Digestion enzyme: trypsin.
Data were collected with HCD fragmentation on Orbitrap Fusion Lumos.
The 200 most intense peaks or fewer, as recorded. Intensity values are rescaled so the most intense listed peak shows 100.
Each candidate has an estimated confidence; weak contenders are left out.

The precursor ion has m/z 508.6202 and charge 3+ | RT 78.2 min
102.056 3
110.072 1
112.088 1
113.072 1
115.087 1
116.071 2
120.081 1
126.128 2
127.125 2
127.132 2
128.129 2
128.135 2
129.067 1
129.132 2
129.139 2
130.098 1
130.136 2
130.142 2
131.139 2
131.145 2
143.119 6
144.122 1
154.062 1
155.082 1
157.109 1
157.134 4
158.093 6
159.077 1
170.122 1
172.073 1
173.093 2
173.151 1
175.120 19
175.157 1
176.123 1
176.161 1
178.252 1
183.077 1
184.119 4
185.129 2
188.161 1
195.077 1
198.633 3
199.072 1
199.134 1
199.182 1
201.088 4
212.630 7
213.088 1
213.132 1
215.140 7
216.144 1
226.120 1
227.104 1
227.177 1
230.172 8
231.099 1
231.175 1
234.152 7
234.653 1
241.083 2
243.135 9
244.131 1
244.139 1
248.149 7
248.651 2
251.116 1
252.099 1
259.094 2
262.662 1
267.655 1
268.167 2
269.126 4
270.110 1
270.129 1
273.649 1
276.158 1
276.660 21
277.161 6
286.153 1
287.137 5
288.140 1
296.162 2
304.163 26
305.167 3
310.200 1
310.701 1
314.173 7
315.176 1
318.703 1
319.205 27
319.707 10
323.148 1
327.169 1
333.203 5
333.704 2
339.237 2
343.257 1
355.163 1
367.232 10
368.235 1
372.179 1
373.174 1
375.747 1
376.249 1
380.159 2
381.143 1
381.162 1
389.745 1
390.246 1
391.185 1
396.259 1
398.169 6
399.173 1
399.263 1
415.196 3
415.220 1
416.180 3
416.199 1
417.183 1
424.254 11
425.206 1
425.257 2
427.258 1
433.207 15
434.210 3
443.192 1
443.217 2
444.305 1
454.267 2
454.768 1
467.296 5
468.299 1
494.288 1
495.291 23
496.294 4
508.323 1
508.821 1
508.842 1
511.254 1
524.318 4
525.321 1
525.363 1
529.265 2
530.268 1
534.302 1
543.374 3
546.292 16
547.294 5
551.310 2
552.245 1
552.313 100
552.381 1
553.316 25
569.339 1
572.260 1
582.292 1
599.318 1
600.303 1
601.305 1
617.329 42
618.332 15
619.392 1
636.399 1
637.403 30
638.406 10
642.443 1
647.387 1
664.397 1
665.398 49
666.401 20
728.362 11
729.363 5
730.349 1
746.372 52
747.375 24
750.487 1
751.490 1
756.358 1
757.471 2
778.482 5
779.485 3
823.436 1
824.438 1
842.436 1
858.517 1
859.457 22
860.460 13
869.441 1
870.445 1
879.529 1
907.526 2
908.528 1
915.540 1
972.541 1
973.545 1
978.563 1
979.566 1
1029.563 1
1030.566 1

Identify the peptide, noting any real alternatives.
1. (tmt)-HGAGIIEAIEER	near certain

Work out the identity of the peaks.
immonium E 102.056
immonium H 110.072
immonium R-NH3 112.088
reporter 126.128
reporter 127.125
reporter 127.132
reporter 128.129
reporter 128.135
internal GA 129.067
reporter 129.132
reporter 129.139
reporter 130.136
reporter 130.142
reporter 131.139
reporter 131.145
y1-H2O 157.109
internal AI-CO 157.134
y1-NH3 158.093
internal EA-CO 173.093
y1 175.120
y1 M+1 176.123
internal EA-H2O 183.077
b1^2+ 184.119
internal AI 185.129
internal II-CO 199.182
internal EA 201.088
b2^2+ 212.630
b2^2+ M+1 213.132
internal IE-CO 215.140
internal IE-CO M+1 216.144
internal II 227.177
intact tag 230.172
internal EE-CO 231.099
intact tag M+1 231.175
internal EE-H2O 241.083
internal IE 243.135
internal IE M+1 244.139
b3^2+ 248.149
b3^2+ M+1 248.651
internal EE 259.094
b4-H2O^2+ 267.655
y4^2+ 273.649
b4^2+ 276.660
b4^2+ M+1 277.161
y2-H2O 286.153
y2-NH3 287.137
y2-NH3 M+1 288.140
internal IEA-H2O 296.162
y2 304.163
y2 M+1 305.167
internal IEA 314.173
internal IEA M+1 315.176
b5^2+ 333.203
b5^2+ M+1 333.704
a1 339.237
b1 367.232
b1 M+1 368.235
internal IEE 372.179
b6^2+ 389.745
b6^2+ M+1 390.246
a2 396.259
y3-H2O 415.196
y3-NH3 416.180
y3-H2O M+1 416.199
y3-NH3 M+1 417.183
b2 424.254
b2 M+1 425.257
internal IIEA 427.258
y3 433.207
y3 M+1 434.210
internal EAIE 443.217
b7^2+ 454.267
b7^2+ M+1 454.768
a3 467.296
a3 M+1 468.299
b3 495.291
b3 M+1 496.294
a4 524.318
a4 M+1 525.321
y4-NH3 529.265
y4-NH3 M+1 530.268
b4-H2O 534.302
y4 546.292
y4 M+1 547.294
b4 552.313
b4 M+1 553.316
y5-H2O 599.318
y5-NH3 600.303
y5-NH3 M+1 601.305
y5 617.329
y5 M+1 618.332
a5 637.403
a5 M+1 638.406
b5-H2O 647.387
b5 665.398
b5 M+1 666.401
y6-H2O 728.362
y6-H2O M+1 729.363
y6 746.372
y6 M+1 747.375
a6 750.487
a6 M+1 751.490
b6 778.482
b6 M+1 779.485
y7-NH3 842.436
y7 859.457
y7 M+1 860.460
a7 879.529
b7 907.526
b7 M+1 908.528
y8 972.541
y8 M+1 973.545
b8 978.563
b8 M+1 979.566
y9 1029.563
y9 M+1 1030.566